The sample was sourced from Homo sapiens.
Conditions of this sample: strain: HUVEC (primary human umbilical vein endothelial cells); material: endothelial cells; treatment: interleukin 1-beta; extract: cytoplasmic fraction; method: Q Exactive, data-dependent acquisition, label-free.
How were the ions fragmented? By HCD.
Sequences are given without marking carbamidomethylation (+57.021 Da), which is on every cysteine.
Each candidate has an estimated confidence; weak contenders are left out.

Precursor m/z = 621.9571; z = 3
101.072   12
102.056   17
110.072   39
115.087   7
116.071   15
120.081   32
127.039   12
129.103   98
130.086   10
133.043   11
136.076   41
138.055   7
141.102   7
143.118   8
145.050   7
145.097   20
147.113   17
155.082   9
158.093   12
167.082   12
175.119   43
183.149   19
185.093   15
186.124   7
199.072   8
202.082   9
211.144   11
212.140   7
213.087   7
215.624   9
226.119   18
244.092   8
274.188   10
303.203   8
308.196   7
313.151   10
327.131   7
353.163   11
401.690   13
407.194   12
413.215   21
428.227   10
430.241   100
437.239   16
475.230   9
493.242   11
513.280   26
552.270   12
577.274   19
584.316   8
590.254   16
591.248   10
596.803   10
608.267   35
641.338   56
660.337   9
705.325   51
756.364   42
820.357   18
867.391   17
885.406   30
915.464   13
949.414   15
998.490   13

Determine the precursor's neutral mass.
1862.849 Da, calculated as (m/z − 1.00728) × 3.

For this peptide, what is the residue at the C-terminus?
Arginine (R)

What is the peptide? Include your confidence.
SNKYDPPLEDGAM(ox)PSAR
P(correct): 99%
Other candidates: none close

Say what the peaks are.
102.056	Imm-E
136.076	Imm-Y
158.093	y1-NH3
175.119	y1
202.082	b2
215.624	y4^2
244.092	internal DGA
308.196	internal PPL
313.151	b3-NH3
353.163	b6^2
401.690	b7^2
407.194	internal KYD
413.215	y4-NH3
430.241	y4
437.239	internal PPLE
475.230	b4-H2O
493.242	b4
513.280	y5-CH4SO
552.270	internal PPLED
577.274	y5
584.316	y6-CH4SO
590.254	b5-H2O
591.248	b5-NH3
608.267	b5
641.338	y7-CH4SO
705.325	b6
756.364	y8-CH4SO
820.357	y8
885.406	y9-CH4SO
915.464	b8
949.414	y9
998.490	y10-CH4SO

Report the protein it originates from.
F-actin-capping protein subunit beta (CAPZB, P47756), residues 76 to 92.

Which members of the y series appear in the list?
y1, y4, y5, y8 and y9.

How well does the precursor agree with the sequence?
Using the theoretical m/z of 621.9562, one obtains an error of +1.4 ppm.